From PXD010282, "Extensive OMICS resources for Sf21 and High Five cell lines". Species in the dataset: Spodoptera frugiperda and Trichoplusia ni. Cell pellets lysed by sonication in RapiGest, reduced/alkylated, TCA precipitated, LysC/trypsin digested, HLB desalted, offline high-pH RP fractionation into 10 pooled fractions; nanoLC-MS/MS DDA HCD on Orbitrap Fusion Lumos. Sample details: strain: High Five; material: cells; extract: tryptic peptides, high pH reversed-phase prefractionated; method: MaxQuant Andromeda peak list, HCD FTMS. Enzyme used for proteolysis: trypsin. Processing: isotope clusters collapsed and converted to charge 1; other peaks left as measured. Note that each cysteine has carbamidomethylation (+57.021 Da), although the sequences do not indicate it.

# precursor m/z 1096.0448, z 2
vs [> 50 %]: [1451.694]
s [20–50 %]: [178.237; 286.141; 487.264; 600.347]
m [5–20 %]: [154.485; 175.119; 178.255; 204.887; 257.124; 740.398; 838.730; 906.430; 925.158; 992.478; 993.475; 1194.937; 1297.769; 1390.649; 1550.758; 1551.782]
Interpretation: GIDVQQVSCVINYDLPTNR - fairly confident
Formula: C93H151N27O32S; Calculated monoisotopic mass: 2190.0739 Da; Share of listed intensity explained: 67%; Bonds covered: 7 of 18; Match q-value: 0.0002
Fragment annotation: y1 at 175.119, internal QQ at 257.124, b3 at 286.141, y4 at 487.264, y5 at 600.347, b7 at 740.398, y8 at 992.478, y8 M+1 at 993.475, y12 at 1451.694, y13 at 1550.758